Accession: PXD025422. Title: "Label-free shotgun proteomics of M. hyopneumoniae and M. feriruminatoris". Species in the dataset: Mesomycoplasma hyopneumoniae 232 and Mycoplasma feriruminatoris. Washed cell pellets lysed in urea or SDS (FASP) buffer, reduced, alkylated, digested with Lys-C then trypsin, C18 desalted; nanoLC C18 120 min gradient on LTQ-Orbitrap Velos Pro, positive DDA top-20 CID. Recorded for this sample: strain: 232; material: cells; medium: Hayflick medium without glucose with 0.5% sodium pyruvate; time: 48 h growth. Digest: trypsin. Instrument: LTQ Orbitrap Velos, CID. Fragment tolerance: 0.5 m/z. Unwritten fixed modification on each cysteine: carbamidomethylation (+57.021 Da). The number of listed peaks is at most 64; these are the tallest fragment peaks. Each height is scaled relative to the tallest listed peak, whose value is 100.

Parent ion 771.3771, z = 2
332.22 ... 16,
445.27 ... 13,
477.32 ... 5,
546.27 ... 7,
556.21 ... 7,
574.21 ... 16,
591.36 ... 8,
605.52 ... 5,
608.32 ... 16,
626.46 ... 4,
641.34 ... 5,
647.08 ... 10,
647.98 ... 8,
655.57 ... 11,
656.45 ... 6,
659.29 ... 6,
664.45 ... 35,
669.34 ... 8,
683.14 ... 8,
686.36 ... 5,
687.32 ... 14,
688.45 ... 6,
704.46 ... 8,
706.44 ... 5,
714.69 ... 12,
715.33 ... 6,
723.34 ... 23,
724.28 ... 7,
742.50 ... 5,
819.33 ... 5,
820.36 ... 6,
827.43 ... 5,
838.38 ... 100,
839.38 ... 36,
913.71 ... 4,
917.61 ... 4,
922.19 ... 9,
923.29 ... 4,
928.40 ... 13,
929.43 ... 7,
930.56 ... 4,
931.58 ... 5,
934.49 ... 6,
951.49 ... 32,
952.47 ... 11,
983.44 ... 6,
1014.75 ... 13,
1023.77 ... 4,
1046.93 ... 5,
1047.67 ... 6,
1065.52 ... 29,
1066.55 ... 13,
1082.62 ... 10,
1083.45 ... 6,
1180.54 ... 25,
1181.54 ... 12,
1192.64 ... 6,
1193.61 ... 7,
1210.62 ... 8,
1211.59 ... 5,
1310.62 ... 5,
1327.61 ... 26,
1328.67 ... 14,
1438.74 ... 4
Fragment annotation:
y7 838.38
y7 13C 839.38
y11²⁺ 664.45
y8 951.49
y9 1065.52
y11 1327.61
y10 1180.54
y6 723.34
y3 332.22
y5 608.32
b5-NH3 574.21
b6-NH3 687.32
y11 13C 1328.67
y4 445.27
y9 13C 1066.55
y12²⁺ 714.69
y10 13C 1181.54
y8 13C 952.47
b10 1210.62
b6 704.46
y6 13C 724.28
b10-NH3 1193.61
y7-H2O 820.36
b10-H2O 1192.64
b6-NH3 13C 688.45
b4 477.32
b6-H2O 686.36
y11-NH3 1310.62
b7 819.33
b10 13C 1211.59
Ranked matches:
1. LTFDNLDDYLGQK, probability 99%
Bonds covered: 10 of 12; Taxon: Mesomycoplasma hyopneumoniae